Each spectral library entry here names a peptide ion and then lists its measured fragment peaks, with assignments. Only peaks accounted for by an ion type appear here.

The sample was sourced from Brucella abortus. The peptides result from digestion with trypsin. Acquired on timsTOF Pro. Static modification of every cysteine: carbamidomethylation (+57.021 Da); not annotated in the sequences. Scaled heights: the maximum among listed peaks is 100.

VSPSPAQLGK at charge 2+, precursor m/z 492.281
```text
productMz = 613.366 | I = 100 | ann = y6
productMz = 797.455 | I = 94 | ann = y8
productMz = 700.400 | I = 40 | ann = y7
productMz = 884.482 | I = 11 | ann = y9
productMz = 442.744 | I = 11 | ann = y9(2+)
productMz = 307.186 | I = 10 | ann = y6(2+)
productMz = 297.155 | I = 8 | ann = int PAQ
productMz = 516.319 | I = 6 | ann = y5
productMz = 371.189 | I = 5 | ann = b4
productMz = 481.240 | I = 4 | ann = int PSPAQ
productMz = 445.270 | I = 4 | ann = y4
productMz = 350.700 | I = 3 | ann = y7(2+)
productMz = 866.473 | I = 3 | ann = y9-18
productMz = 428.251 | I = 2 | ann = y4-17
```
Est. probability: 0.99